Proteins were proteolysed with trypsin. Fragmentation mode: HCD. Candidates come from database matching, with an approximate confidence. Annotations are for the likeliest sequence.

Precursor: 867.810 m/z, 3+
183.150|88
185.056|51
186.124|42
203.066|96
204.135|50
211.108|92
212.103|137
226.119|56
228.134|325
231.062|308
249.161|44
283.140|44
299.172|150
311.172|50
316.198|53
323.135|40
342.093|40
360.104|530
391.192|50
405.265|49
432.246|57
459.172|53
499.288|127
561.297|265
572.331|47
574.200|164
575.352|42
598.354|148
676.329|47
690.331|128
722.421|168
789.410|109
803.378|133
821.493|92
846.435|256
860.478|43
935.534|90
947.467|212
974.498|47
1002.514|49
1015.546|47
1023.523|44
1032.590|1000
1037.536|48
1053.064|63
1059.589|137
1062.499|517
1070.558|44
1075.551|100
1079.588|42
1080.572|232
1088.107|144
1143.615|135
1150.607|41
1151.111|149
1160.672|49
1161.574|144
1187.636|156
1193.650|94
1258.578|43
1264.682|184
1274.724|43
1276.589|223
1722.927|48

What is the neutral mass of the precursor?
M = (m/z − 1.00728) × 3 = 2600.408 Da.

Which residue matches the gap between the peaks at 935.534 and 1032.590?
Subtraction gives 97.056, which matches the residue mass of proline (P) (97.053).

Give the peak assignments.
| m/z | ion |
|---|---|
| 575.35 | y5 |
| 722.42 | y6 +F |
| 821.49 | y7 +V |
| 935.53 | y8 +N |
| 1032.59 | y9 +P |
| 1160.67 | y10 +K |
| 1274.72 | y11 +N |
| 1722.93 | y15 |
| 1059.59 | y19++ |
| 1088.11 | y20++ +G |
| 1187.64 | y22++ +AQ |
| 228.13 | b2 +VQ |
| 299.17 | b3 +A |
| 1079.59 | b11 |
| 1015.55 | y9-NH3 |
| 572.33 | y10-NH3++ |
| 1143.62 | y21-NH3++ |
| 211.11 | b2-NH3 |
| 212.10 | internal-GPG |
| 283.14 | internal-QGP |
| 311.17 | internal-PNV |

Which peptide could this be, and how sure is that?
1. VQAQGPGLKEAFTNKPNVFTVVTR, almost certain

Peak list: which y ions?
y5, y6, y7, y8, y9, y10, y11, y15, y19, y20 and y22.

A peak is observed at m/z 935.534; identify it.
That peak, m/z 935.534, is y8: the last 8 residues (NVFTVVTR), charge 1+.

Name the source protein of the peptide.
Filamin-B (FLNB, O75369), residues 1331 to 1354.

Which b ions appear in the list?
b2, b3 and b11.